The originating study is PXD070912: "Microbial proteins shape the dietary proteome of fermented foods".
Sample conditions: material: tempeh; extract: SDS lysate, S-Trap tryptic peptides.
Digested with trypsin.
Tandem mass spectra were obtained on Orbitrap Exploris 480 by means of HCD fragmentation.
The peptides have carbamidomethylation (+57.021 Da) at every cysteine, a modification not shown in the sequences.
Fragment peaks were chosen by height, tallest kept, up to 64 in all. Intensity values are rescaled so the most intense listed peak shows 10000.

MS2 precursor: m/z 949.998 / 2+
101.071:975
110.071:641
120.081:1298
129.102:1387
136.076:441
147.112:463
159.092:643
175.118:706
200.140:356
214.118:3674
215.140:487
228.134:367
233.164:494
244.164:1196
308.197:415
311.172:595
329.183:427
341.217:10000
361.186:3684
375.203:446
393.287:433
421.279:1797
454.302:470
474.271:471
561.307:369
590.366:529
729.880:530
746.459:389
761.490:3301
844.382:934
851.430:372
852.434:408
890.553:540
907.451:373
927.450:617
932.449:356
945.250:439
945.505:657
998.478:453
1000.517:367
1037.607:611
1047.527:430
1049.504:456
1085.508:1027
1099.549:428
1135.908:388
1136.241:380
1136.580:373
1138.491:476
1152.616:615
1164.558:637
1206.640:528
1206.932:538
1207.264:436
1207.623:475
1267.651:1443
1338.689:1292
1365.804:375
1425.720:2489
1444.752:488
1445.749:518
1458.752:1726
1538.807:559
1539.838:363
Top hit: VNFLSADDFEPPLIPPK - 99%
PTMs: none
Theoretical neutral mass: 1897.9826 Da
Bonds covered: 12 of 16
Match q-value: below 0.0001
Measured neutral mass: 1897.981 Da
Peak labels:
101.071:975 "unassigned"
110.071:641 "unassigned"
120.081:1298 "immonium F"
129.102:1387 "y1-H2O"
136.076:441 "unassigned"
147.112:463 "y1"
159.092:643 "unassigned"
175.118:706 "unassigned"
200.140:356 "unassigned"
214.118:3674 "b2"
215.140:487 "unassigned"
228.134:367 "unassigned"
233.164:494 "unassigned"
244.164:1196 "y2"
308.197:415 "internal PPL"
311.172:595 "unassigned"
329.183:427 "unassigned"
341.217:10000 "y3"
361.186:3684 "b3"
375.203:446 "internal NFL"
393.287:433 "unassigned"
421.279:1797 "internal PPLI"
454.302:470 "y4"
474.271:471 "b4"
561.307:369 "b5"
590.366:529 "unassigned"
729.880:530 "unassigned"
746.459:389 "unassigned"
761.490:3301 "y7"
844.382:934 "b8-H2O"
851.430:372 "unassigned"
852.434:408 "unassigned"
890.553:540 "unassigned"
907.451:373 "unassigned"
927.450:617 "unassigned"
932.449:356 "unassigned"
945.250:439 "unassigned"
945.505:657 "unassigned"
998.478:453 "unassigned"
1000.517:367 "unassigned"
1037.607:611 "y9"
1047.527:430 "unassigned"
1049.504:456 "unassigned"
1085.508:1027 "unassigned"
1099.549:428 "unassigned"
1135.908:388 "unassigned"
1136.241:380 "unassigned"
1136.580:373 "unassigned"
1138.491:476 "b10"
1152.616:615 "y10"
1164.558:637 "unassigned"
1206.640:528 "unassigned"
1206.932:538 "unassigned"
1207.264:436 "unassigned"
1207.623:475 "unassigned"
1267.651:1443 "y11"
1338.689:1292 "y12"
1365.804:375 "unassigned"
1425.720:2489 "y13"
1444.752:488 "unassigned"
1445.749:518 "unassigned"
1458.752:1726 "unassigned"
1538.807:559 "y14"
1539.838:363 "unassigned"